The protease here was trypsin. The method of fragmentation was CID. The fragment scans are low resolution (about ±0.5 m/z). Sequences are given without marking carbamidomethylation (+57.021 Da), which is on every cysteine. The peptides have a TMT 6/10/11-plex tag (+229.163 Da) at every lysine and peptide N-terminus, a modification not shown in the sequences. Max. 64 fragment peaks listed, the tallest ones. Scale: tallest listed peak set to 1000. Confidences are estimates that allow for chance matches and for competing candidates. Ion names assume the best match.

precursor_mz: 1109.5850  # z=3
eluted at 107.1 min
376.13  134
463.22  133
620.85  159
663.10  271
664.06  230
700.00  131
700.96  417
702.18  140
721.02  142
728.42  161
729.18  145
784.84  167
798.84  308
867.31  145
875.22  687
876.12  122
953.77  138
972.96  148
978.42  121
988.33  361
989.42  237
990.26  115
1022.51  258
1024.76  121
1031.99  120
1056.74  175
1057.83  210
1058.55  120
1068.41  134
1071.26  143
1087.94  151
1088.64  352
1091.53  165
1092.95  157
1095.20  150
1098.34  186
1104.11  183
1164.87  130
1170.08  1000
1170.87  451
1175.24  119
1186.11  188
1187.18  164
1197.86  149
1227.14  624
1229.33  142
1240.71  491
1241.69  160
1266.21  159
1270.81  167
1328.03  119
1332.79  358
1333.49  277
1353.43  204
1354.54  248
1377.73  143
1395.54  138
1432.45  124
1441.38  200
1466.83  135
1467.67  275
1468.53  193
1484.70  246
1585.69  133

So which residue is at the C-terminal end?
Lysine [K].

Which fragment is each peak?
y1	376.13
y2	463.22
y9²⁺	620.85
y4	663.10
b5	700.96
b13²⁺	784.84
y6	875.22
y6+i	876.12
b16-H2O²⁺	978.42
y7	988.33
y7+i	989.42
y18²⁺	1164.87
b19²⁺	1170.08
y9	1240.71
y9+i	1241.69
b22²⁺	1332.79
y10	1353.43
y24²⁺	1441.38
y25²⁺	1484.70

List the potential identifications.
ESPSAPSLAQEELYEILHDLPDLSSK
Chance of being right: 99%

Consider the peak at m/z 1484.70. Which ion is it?
The ion at m/z 1484.70 is y25²⁺, corresponding to the last 25 residues (SPSAPSLAQEELYEILHDLPDLSSK), charge 2+.

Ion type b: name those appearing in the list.
b5, b13, b19 and b22.

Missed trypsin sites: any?
Zero missed sites.

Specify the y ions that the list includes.
y1, y2, y4, y6, y7, y9, y10, y18, y24 and y25.